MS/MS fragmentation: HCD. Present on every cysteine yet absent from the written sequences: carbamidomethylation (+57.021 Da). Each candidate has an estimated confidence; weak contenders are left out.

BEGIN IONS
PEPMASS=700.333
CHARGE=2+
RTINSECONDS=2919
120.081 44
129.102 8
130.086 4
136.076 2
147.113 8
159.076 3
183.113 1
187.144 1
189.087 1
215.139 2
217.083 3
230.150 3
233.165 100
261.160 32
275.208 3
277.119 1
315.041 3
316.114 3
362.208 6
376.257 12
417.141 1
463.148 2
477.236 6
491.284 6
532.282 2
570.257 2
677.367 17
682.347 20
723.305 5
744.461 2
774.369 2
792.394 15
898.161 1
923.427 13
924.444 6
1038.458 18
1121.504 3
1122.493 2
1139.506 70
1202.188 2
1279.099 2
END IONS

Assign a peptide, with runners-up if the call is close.
* FITDMDWDTKK - very strong

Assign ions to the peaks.
233.165: a2
1139.506: y9
120.081: immonium F
261.160: b2
1038.458: y8
677.367: y5
792.394: y6
923.427: y7
376.257: y3
147.113: y1
129.102: y1-18
491.284: y4
477.236: b4
362.208: b3
723.305: b6
130.086: y1-17
1121.504: y9-18
275.208: y2
230.150: int. TK
217.083: int. TD
463.148: int. TDMD
570.257: y9^2
215.139: int. IT
417.141: int. DWD
189.087: int. TD-28
187.144: int. IT-28

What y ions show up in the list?
y1, y2, y3, y4, y5, y6, y7, y8 and y9.